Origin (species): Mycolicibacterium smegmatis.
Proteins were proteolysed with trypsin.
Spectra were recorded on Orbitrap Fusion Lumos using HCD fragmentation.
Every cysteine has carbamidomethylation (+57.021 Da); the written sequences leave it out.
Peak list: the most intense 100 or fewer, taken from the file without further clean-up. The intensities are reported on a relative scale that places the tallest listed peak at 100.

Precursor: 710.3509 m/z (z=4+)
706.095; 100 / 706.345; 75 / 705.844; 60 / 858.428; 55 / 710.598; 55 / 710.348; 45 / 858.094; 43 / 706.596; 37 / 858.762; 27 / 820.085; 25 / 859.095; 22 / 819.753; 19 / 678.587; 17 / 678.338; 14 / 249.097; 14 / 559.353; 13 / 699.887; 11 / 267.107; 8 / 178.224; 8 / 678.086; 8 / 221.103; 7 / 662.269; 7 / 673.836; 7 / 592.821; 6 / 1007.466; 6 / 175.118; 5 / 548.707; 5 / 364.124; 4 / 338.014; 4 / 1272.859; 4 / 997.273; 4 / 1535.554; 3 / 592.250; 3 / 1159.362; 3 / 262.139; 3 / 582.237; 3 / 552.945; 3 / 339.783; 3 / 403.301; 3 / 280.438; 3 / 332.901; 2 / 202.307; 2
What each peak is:
m/z 175.118: y1 +R
m/z 559.353: y5
m/z 592.821: y11^2+
m/z 699.887: y13^2+ +TL
m/z 819.753: y22^3+
m/z 858.094: y23^3+ +D
m/z 678.086: y24^4+ +H
m/z 267.107: b2 +EH
m/z 249.097: b2-18
m/z 364.124: b3-18
m/z 548.707: b9-18^2+
m/z 662.269: b11-18^2+
m/z 705.844: p-18^4+
m/z 706.095: p-17^4+
m/z 710.348: p^4+
m/z 678.338: y24^4+ 13C
m/z 678.587: y24^4+ 13C2
m/z 706.345: p-17^4+ 13C
m/z 706.596: p-17^4+ 13C2
m/z 710.598: p^4+ 13C
m/z 820.085: y22^3+ 13C
m/z 858.428: y23^3+ 13C
m/z 858.762: y23^3+ 13C2
m/z 859.095: y23^3+ 13C3
Rank 1: EHDCETERGINVTLAERGPDGTLIR
Est. probability: 90%
Other contenders: none
Mods: only the fixed ones
Explained intensity: 90%
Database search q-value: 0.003
From protein: DNA-directed RNA polymerase subunit beta' (rpoC, A0QS66)
Protein positions: 887-911
Residues the ladder does not order: C4-V12, T13-L14, A15-D20, G21-I24